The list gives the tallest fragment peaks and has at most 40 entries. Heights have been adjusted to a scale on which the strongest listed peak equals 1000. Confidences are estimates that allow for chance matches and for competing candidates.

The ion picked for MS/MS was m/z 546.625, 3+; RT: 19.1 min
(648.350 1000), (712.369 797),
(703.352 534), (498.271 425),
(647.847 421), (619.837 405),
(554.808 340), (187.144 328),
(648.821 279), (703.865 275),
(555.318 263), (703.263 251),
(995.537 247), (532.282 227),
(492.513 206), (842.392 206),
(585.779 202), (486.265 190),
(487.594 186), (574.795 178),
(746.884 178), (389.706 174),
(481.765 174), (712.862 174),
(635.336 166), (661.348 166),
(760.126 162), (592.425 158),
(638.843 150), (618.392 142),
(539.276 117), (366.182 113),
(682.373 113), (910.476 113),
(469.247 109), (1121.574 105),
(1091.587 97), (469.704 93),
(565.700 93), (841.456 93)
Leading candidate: TLEGELHDLRGQAAK - highly likely, 90%
Calculated monoisotopic mass: 1636.8533 Da | Matched intensity: 36% | Precursor neutral mass: 1636.853 Da | Stretches of unproven order: T1-L2, G4-E5, H7-K15
Peak labels:
- a(2), 187.144
- y(9)++, 498.271
- y(10)++, 554.808
- y(12)-H2O++, 638.843
- y(12)++, 647.847
- y(13)-H2O++, 703.352
- y(13)++, 712.369
- y(8)-NH3, 841.456
- y(9), 995.537
- y(10)-NH3, 1091.587

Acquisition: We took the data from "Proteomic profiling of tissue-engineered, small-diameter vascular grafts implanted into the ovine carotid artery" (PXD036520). Organism of origin: Ovis aries. The digesting enzyme was trypsin. Instrument of acquisition: timsTOF Pro.